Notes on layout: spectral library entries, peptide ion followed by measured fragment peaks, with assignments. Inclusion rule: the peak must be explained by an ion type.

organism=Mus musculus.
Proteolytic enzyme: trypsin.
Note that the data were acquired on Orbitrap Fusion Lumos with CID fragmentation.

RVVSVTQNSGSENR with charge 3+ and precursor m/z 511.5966
mz = 230.114; i = 4; assignment = internal TQ
mz = 385.729; i = 4; assignment = b7^2+
mz = 442.753; i = 22; assignment = b8^2+
mz = 446.198; i = 5; assignment = y8^2+
mz = 477.263; i = 5; assignment = b9-H2O^2+
mz = 486.267; i = 32; assignment = b9^2+
mz = 496.724; i = 6; assignment = y9^2+
mz = 505.235; i = 8; assignment = y4
mz = 505.594; i = 100; assignment = precursor-H2O^3+
mz = 541.344; i = 10; assignment = b5
mz = 562.258; i = 27; assignment = y5
mz = 622.816; i = 4; assignment = b12^2+
mz = 649.289; i = 10; assignment = y6
mz = 763.333; i = 13; assignment = y7
Est. probability: 99%